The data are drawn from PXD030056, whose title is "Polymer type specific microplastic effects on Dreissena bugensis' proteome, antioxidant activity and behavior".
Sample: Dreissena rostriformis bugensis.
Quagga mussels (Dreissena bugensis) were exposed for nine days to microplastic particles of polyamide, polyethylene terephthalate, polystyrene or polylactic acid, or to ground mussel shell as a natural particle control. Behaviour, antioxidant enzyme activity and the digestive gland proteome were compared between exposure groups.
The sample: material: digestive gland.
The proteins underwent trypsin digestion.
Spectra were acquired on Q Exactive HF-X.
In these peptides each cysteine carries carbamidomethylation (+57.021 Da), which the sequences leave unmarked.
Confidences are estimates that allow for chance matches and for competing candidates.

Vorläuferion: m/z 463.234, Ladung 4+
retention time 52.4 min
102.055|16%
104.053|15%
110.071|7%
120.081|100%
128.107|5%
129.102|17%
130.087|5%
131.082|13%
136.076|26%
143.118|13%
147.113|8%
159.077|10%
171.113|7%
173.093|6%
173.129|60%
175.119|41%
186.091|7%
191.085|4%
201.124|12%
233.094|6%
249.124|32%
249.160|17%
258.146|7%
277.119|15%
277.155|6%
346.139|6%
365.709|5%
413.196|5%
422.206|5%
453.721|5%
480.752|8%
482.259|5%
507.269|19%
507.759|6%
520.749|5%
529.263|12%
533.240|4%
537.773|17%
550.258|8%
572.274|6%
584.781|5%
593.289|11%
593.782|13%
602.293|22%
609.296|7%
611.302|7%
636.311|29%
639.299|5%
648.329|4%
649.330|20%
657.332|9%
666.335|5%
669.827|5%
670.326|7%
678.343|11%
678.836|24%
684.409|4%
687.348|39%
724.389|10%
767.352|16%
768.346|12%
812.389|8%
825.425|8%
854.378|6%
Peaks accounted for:
mz,ion
175.119,y1 +R
201.124,y4+++ +NRR
365.709,y5++ +E
480.752,y7++ +TE
537.773,y8++ +N
602.293,y9++ +E
687.348,y11++ +GL
277.119,b2 +FE
529.263,y8-NH3++
593.289,y9-H2O++
593.782,y9-NH3++
678.343,y11-H2O++
678.836,y11-NH3++
346.139,b3-H2O
249.124,a2
143.118,int. IG-CO
171.113,int. IG
258.146,int. SIG
102.055,immonium E
120.081,immonium F
Candidate: FESIGLENTEENRRR
Confidence: firm, 99%
Modified residues: none
Molecular formula: C76H124N26O28
Calculated mass: 1848.9078 Da
Explained intensity: 48%